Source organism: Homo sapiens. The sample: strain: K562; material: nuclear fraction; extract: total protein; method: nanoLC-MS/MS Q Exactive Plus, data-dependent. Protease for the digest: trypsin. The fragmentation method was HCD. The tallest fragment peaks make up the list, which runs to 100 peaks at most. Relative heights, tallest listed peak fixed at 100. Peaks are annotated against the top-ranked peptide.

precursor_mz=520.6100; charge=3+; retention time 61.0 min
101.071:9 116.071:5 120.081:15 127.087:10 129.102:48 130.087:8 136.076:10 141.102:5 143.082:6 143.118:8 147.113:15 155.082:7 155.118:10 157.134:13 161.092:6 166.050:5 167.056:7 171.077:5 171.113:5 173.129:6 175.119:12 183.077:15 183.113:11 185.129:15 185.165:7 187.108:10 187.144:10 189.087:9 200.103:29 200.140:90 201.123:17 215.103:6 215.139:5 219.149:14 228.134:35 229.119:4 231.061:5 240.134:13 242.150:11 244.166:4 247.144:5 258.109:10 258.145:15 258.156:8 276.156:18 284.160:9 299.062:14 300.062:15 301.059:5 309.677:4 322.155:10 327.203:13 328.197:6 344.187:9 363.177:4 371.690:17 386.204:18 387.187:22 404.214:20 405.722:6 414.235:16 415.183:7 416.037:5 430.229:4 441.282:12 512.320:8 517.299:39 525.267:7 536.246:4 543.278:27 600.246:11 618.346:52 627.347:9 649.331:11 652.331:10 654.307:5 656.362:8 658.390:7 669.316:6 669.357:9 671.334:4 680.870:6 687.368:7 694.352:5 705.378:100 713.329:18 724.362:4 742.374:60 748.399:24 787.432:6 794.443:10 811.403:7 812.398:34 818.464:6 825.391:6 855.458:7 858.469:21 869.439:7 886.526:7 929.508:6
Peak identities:
mz,ion
101.071,imm(Q)
129.102,y1-H2O
130.087,y1-NH3
147.113,y1
183.077,b2-NH3
200.103,b2
258.145,y2-H2O
276.156,y2
309.677,y5(2+)
328.197,b3
344.187,y6-H2O(2+)
363.177,b7-NH3(2+)
371.690,b7(2+)
386.204,y3-H2O
387.187,y3-NH3
404.214,y3
415.183,int(LADD)
430.229,int(STLQ)
441.282,b4
512.320,b5
517.299,y4
618.346,y5
627.347,b6
680.870,y12(2+)
687.368,y6-H2O
705.378,y6
724.362,b7-H2O
742.374,b7
818.464,y7
855.458,b8
Matches: {"AQKLADDLSTLQEK": "90%"}
Mods: none
Monoisotopic mass: 1558.8203 Da
Mass error: -7.7 ppm
Intensity explained: 43%
Organism: Homo sapiens
Measured neutral mass: 1558.808 Da
Order taken from the database: A1-Q2